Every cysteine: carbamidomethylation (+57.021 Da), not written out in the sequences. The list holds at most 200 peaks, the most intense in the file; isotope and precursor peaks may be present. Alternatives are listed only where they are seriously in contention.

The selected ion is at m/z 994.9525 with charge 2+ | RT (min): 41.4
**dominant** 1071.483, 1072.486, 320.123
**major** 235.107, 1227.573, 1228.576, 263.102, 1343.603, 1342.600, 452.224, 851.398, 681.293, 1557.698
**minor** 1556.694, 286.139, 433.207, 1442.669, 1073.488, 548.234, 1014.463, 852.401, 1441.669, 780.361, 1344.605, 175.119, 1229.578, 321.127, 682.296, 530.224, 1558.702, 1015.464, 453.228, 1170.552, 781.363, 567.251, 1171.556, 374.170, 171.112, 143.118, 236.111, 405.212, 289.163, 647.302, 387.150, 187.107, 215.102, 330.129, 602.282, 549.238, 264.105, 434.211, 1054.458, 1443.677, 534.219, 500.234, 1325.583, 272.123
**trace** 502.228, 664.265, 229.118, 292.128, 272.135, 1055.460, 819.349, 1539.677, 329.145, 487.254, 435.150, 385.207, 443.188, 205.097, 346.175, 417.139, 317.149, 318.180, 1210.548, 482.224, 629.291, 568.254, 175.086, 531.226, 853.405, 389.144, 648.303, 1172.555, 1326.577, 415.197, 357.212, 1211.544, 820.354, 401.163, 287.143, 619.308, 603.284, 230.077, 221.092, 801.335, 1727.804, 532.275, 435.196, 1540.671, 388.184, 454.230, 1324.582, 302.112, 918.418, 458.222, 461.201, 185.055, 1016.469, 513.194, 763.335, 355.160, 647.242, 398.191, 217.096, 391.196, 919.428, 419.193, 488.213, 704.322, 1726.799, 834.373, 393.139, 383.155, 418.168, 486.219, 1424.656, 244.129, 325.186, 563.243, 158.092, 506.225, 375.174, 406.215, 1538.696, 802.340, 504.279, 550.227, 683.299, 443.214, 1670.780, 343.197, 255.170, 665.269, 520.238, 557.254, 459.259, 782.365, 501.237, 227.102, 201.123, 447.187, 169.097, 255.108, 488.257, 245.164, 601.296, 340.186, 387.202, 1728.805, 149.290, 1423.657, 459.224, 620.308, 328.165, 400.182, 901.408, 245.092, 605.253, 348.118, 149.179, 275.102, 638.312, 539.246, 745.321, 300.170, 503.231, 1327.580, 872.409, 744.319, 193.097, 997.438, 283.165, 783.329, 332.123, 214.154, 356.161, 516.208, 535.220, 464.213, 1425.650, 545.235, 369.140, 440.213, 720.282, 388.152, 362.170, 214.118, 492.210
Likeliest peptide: M[Oxidation]ATIDFSKYYDVLDNR with a sodium ion in place of a proton (+21.982 Da) (unlocalised) [less likely]
Measured neutral mass: 1987.890 Da
Fragment ions: 175.119 y1; 289.163 y2; 539.246 y4; 638.312 y5; 1441.669 y11; 1556.694 y12; 320.123 b3; 433.207 b4; 548.234 b5; 158.092 y1-NH3; 272.135 y2-NH3; 1423.657 y11-H2O; 1424.656 y11-NH3; 1538.696 y12-H2O; 1539.677 y12-NH3; 302.112 b3-H2O; 415.197 b4-H2O; 530.224 b5-H2O; 1172.555 b10-CH4SO; 292.128 a3; 405.212 a4; 520.238 a5; 321.127 b3 isotope; 406.215 a4 isotope; 434.211 b4 isotope; 531.226 b5-H2O isotope; 549.238 b5 isotope; 1425.650 y11-NH3 isotope; 1442.669 y11 isotope; 1443.677 y11 2nd isotope; 1540.671 y12-NH3 isotope; 1557.698 y12 isotope; 1558.702 y12 2nd isotope

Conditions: Recorded for this sample: organism: SEM1b microbial consortium (Ruminiclostridium thermocellum, Coprothermobacter proteolyticus, Methanothermobacter thermautotrophicus and others); material: cells from culture; medium: spruce cellulose medium; time: 18 h. Enzyme: trypsin. Spectra were recorded on Q Exactive using HCD fragmentation.